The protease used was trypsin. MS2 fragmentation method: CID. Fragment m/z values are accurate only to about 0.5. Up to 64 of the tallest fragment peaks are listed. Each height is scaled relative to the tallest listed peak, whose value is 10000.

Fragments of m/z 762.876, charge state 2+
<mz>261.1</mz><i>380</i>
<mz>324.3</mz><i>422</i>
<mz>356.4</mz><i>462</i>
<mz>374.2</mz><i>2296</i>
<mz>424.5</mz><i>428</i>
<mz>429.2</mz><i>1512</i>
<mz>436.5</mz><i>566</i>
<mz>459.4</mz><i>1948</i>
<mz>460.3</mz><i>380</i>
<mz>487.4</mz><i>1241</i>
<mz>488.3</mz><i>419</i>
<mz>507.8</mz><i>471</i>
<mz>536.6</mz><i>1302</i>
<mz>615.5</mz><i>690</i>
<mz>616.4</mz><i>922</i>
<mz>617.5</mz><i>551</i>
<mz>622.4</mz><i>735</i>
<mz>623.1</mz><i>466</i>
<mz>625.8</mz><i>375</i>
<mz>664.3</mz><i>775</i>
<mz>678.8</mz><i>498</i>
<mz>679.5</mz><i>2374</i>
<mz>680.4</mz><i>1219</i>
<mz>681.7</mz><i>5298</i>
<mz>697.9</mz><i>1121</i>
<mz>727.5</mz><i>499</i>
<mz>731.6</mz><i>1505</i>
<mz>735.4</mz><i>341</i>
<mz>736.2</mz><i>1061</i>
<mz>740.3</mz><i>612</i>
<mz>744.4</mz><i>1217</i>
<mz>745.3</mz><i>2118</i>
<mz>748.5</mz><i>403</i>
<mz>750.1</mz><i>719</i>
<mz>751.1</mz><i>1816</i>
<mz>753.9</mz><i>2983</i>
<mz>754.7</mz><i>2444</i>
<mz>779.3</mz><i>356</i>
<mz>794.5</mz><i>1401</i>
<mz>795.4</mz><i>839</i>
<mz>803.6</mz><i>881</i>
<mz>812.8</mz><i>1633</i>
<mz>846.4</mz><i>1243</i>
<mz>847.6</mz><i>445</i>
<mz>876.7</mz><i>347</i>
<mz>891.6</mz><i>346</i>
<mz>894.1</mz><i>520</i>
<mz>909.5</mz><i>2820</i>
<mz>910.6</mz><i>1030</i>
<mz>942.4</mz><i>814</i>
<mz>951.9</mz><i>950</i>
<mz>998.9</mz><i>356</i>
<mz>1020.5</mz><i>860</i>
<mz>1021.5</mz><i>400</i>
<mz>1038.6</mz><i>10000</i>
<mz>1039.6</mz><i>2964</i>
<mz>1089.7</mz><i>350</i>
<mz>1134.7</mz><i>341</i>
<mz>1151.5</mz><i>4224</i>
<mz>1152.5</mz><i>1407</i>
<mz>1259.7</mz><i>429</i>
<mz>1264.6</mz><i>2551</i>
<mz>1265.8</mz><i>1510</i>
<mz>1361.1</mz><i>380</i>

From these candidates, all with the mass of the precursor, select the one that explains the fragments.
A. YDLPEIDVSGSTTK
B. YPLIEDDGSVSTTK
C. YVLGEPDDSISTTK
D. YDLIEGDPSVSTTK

B = YPLIEDDGSVSTTK. Matches (b and y ions) = 7 for A, 16 for B, 4 for C and 6 for D.

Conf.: 0.99
Annotated peaks:
m/z 261.1: b2
m/z 356.4: b3-H2O
m/z 374.2: b3
m/z 436.5: y4
m/z 459.4: a4
m/z 487.4: b4
m/z 488.3: b4 13C
m/z 616.4: b5
m/z 622.4: y6
m/z 679.5: y7
m/z 680.4: y7 13C
m/z 681.7: y13^2+
m/z 731.6: b6
m/z 753.9: precursor-H2O^2+
m/z 794.5: y8
m/z 795.4: y8 13C
m/z 846.4: b7
m/z 847.6: b7 13C
m/z 891.6: y9-H2O
m/z 909.5: y9
m/z 910.6: y9 13C
m/z 1020.5: y10-H2O
m/z 1038.6: y10
m/z 1039.6: y10 13C
m/z 1089.7: b10
m/z 1151.5: y11
m/z 1152.5: y11 13C
m/z 1259.7: b12-H2O
m/z 1264.6: y12
m/z 1265.8: y12 13C